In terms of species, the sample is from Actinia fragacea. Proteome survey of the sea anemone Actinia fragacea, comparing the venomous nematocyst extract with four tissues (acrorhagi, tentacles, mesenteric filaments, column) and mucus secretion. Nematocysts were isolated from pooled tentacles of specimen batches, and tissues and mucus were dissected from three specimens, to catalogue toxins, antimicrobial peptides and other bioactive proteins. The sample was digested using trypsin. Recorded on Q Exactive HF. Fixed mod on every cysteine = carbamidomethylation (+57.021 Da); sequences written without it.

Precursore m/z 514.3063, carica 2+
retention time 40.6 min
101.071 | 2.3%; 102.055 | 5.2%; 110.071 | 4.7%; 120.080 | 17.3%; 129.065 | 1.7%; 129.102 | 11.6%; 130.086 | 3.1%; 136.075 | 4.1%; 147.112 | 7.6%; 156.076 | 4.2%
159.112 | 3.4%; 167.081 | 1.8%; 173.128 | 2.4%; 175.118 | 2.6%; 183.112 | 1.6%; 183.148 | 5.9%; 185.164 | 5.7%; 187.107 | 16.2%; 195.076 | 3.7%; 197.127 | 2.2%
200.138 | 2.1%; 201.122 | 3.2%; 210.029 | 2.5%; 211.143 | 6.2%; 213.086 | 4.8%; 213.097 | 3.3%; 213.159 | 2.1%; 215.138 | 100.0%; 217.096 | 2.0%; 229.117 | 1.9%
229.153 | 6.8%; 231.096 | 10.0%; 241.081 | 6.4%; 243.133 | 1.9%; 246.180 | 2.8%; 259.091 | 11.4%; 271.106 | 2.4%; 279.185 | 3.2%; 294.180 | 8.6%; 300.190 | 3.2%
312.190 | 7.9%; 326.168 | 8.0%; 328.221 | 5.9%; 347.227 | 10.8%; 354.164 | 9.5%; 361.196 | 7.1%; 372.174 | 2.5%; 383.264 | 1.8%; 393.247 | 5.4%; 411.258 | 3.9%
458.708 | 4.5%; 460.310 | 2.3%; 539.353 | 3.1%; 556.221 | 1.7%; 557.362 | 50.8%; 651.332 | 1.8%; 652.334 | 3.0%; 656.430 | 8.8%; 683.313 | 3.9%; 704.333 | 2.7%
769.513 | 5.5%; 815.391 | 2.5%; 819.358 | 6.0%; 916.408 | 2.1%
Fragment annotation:
  557.362 y5
  129.102 y1-H2O
  259.091 b2
  347.227 y3
  231.096 a2
  354.164 b3-H2O
  656.430 y6
  294.180 int(PIT-H2O)
  312.190 int(PIT)
  147.112 y1
  229.153 y2-NH3
  241.081 b2-H2O
  769.513 y7
  102.055 a1
  411.258 int(VPIT)
  279.185 y5++
  130.086 y1-NH3
  539.353 y5-H2O
  246.180 y2
  372.174 b3
  460.310 y4
Best hit: EEIVPITVK
Confidence: 99%
Modified residues: none
Formula: C47H82N10O15
Theoretical neutral mass: 1026.5961 Da
Mass error: +1.9 ppm
Bonds covered: 7 of 8
Precursor neutral mass: 1026.598 Da
Order not fixed by the main ion series: none